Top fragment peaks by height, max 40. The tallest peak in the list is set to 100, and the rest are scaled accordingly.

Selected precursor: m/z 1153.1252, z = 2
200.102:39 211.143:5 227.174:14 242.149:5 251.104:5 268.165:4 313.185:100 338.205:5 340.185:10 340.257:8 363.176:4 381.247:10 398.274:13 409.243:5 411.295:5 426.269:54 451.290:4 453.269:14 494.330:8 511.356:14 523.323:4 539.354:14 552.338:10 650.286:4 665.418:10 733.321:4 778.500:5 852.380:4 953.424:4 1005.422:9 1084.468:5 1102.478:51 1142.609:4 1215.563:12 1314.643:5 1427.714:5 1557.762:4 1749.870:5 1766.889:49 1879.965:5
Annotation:
200.102 b2
211.143 int(LP)
227.174 int(LL)
242.149 int(QL)
251.104 y2
313.185 b3
340.185 int(PLE)
340.257 int(LLL)
363.176 int(PHQ)
398.274 a4
409.243 b4-17
426.269 b4
453.269 int(LPLE)
511.356 a5
539.354 b5
552.338 int(PLEIV)
650.286 int(PHQDTA)
665.418 int(PLEIVL)
1005.422 y9
1084.468 y10-18
1102.478 y10
1215.563 y11
1427.714 y13
1749.870 y16-17
1766.889 y16
1879.965 y17
Top hit: AQLLLPLEIVLPHQDTATTTM
Assignment confidence: 99%
Modified residues: none
Elemental formula: C103H173N25O32S
Calculated mass: 2304.2399 Da
Explained intensity: 87%
Bonds covered: 9 of 20
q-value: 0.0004
Observed mass: 2304.236 Da

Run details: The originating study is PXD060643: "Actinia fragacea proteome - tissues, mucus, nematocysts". The origin of the sample is Actinia fragacea. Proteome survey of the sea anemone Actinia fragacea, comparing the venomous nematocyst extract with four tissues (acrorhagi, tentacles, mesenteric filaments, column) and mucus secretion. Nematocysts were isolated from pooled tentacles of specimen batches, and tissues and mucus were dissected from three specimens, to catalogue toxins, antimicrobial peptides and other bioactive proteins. Conditions of this sample: extract: SDT buffer protein extract, trypsin digest. Digestion: trypsin. Instrument | Q Exactive HF.